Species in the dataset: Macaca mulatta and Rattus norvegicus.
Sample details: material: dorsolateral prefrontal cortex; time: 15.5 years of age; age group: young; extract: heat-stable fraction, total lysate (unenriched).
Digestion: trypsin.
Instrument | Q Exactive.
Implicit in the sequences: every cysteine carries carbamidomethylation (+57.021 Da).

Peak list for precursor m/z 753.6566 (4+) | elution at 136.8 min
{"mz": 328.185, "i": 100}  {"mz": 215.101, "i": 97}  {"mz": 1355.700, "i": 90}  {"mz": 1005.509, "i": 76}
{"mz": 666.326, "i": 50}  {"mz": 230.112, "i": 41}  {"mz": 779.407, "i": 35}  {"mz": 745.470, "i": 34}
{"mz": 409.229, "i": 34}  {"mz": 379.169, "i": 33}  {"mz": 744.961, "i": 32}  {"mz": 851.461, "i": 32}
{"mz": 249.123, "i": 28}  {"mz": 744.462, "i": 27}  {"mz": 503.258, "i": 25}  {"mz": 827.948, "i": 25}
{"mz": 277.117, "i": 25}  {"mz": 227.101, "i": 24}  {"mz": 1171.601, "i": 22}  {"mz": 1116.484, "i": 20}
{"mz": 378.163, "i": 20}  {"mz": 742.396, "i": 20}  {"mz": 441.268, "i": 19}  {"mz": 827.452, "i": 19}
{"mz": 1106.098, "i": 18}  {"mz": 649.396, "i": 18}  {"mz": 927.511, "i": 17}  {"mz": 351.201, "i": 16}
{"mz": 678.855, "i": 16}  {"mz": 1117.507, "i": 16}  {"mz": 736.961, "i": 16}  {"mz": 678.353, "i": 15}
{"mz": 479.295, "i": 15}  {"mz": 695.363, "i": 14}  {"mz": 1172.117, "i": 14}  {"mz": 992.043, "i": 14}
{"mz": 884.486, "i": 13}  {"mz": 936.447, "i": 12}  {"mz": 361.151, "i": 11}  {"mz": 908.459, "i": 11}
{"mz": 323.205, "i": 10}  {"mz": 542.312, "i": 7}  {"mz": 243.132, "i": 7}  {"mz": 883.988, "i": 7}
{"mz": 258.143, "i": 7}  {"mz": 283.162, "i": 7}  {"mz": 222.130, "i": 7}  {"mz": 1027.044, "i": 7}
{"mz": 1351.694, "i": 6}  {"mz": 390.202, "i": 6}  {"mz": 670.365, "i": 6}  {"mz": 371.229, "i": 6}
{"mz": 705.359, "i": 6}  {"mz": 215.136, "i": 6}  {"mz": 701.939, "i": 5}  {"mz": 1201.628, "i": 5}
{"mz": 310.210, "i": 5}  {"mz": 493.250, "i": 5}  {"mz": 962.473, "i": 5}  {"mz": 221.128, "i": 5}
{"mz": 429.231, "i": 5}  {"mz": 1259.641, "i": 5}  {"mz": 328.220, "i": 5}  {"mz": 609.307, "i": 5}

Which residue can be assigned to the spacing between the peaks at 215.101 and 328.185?
The two peaks differ by 113.084; this matches leucine or isoleucine (L/I), residue mass 113.084.

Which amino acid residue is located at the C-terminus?
Arginine (R)

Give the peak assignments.
409.229 y3 +PHR; 609.307 y5 +AE; 666.326 y6 +G; 779.407 y7 +L; 390.202 y7 2+; 908.459 y8 +E; 1005.509 y9 +P; 503.258 y9 2+; 1201.628 y11 +PV; 1355.700 y13 +PG; 678.353 y13 2+; 742.396 y14 2+ +K; 827.452 y16 2+ +GL; 883.988 y17 2+ +I; 927.511 y18 2+ +S; 1027.044 y20 2+ +AQ; 1106.098 y22 2+ +GT; 1171.601 y23 2+ +M; 215.101 b2 +DV; 328.185 b3 +L; 441.268 b4 +I; 542.312 b5 +T; 670.365 b6 +Q; 215.136 internal IT; 227.101 internal PE; 230.112 internal TQ; 243.132 internal EL; 258.143 internal SIG; 310.210 internal LIT-H2O; 328.220 internal LIT; 351.201 internal PGPV; 361.151 internal TQM; 371.229 internal SIGL; 678.855 y13 2+ 13C; 827.948 y16 2+ 13C; 884.486 y17 2+ 13C

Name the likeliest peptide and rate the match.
{"DVLITQMGTAQSIGLKPGPVPELGAEPHR": "99%"}

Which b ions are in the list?
b2, b3, b4, b5 and b6.